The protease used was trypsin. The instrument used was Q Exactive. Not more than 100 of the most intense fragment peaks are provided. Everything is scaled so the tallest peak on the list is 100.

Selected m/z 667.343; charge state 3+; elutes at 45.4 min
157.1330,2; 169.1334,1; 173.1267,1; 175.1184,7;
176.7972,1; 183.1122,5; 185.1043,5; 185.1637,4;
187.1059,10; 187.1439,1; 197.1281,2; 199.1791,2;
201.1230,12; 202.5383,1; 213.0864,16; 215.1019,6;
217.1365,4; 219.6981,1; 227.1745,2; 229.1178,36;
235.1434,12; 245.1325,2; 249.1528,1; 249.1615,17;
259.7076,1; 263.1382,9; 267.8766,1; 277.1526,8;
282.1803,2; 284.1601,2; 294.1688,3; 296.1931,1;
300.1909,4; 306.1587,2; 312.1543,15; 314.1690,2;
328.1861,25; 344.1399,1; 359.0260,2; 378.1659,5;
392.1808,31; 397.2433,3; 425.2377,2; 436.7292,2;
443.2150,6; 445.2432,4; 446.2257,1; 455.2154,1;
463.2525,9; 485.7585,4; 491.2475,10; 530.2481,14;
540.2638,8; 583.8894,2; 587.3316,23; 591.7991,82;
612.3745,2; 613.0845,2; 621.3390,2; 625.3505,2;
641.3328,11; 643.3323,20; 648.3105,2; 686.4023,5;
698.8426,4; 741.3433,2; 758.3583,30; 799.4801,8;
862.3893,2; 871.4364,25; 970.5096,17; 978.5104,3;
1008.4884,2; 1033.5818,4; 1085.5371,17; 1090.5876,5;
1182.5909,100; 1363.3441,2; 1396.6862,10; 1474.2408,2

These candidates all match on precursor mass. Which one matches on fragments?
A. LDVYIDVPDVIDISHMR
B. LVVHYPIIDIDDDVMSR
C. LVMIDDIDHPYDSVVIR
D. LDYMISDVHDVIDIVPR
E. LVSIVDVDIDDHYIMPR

Choice A (LDVYIDVPDVIDISHMR). Matching the b and y ions to the spectrum gives 18 for A, 1 for B, 1 for C, 3 for D and 2 for E.

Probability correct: 0.99
Labelled peaks: 169.1334 (int VP-CO), 175.1184 (y_1), 187.1059 (int DV-CO), 197.1281 (int VP), 201.1230 (a_2), 213.0864 (int PD), 215.1019 (int DV), 229.1178 (b_2), 235.1434 (int VY-CO), 263.1382 (int VY), 277.1526 (int YI), 300.1909 (a_3), 306.1587 (y_2), 312.1543 (int DVP), 328.1861 (b_3), 378.1659 (int DVY), 392.1808 (int YID), 425.2377 (int IDVP), 443.2150 (y_3), 463.2525 (a_4), 485.7585 (y_8++), 491.2475 (b_4), 530.2481 (y_4), 540.2638 (int PDVID), 591.7991 (y_10++), 641.3328 (y_11++), 643.3323 (y_5), 698.8426 (y_12++), 758.3583 (y_6), 871.4364 (y_7), 970.5096 (y_8), 1085.5371 (y_9), 1182.5909 (y_10), 1396.6862 (y_12)